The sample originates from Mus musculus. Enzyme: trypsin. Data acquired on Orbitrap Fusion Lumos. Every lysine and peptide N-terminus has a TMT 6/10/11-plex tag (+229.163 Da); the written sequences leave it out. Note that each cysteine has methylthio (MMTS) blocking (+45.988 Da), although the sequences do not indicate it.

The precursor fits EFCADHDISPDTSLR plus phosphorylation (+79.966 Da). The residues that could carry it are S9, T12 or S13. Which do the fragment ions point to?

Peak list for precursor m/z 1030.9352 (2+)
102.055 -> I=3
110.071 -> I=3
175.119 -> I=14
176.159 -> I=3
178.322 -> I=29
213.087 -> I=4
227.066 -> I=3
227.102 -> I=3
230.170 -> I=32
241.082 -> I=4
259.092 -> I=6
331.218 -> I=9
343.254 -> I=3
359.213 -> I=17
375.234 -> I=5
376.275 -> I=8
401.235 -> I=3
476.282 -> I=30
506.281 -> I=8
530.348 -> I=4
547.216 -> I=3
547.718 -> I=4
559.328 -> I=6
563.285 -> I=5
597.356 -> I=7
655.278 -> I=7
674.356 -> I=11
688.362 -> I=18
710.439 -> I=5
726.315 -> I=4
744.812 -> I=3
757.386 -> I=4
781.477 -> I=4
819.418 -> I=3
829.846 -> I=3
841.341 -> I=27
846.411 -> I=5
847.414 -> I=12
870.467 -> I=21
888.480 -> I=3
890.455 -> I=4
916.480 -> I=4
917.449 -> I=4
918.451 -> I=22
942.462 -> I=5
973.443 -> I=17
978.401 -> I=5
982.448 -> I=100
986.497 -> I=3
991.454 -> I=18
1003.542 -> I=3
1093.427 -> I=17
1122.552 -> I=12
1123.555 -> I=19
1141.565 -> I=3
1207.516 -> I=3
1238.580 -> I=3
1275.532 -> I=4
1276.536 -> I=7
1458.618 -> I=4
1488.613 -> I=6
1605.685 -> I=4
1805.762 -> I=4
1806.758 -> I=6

There is a fit between y4 at 476.282 and y6 at 688.362 and S9, and none between y4 at 476.282 and y6 at 688.362 and T12. The ion evidence from y3 at 375.234, y4 at 476.282 and y6 at 688.362 matches a modified S9 and not a modification on S13. The modification sits at S9, so the peptide is EFCADHDIS(+79.97)PDTSLR.

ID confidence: confident
Fragment ions:
mz,ion
102.055,E immonium
110.071,H immonium
175.119,y1
230.170,whole tag
331.218,a1
359.213,b1
375.234,y3
476.282,y4
506.281,b2
547.216,b7^2
547.718,b7^2 isotope
655.278,b3
688.362,y6
726.315,b4
757.386,y7-98
841.341,b5
870.467,y8-98
978.401,b6
1093.427,b7
1122.552,y10-98
1275.532,b9-98